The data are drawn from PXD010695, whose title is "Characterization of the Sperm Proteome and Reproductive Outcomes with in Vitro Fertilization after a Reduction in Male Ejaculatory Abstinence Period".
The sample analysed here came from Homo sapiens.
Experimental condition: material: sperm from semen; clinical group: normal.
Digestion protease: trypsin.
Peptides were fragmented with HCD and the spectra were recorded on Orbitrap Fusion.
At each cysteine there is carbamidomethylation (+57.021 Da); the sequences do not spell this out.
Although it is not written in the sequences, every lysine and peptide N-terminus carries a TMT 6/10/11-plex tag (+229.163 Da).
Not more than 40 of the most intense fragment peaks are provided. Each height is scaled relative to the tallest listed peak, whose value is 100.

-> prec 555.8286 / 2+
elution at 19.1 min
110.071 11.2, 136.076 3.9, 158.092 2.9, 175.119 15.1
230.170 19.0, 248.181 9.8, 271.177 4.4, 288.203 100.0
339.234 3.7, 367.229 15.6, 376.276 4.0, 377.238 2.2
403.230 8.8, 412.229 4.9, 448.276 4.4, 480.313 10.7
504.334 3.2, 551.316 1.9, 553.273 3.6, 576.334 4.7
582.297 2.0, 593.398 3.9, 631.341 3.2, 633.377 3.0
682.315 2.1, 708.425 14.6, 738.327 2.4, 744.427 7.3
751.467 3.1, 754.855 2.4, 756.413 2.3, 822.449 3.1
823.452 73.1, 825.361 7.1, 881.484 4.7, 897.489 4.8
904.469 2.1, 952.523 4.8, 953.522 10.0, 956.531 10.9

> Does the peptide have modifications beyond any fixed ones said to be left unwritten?
Negative.

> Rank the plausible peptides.
HILDDIR, 0.99

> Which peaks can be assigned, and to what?
288.203 → y2
823.452 → b5
230.170 → intact tag
367.229 → b1
175.119 → y1
708.425 → b4
110.071 → imm(H)
480.313 → b2
403.230 → y3
744.427 → y6
412.229 → b5^2+
271.177 → y2-NH3
593.398 → b3
339.234 → a1
631.341 → y5
158.092 → y1-NH3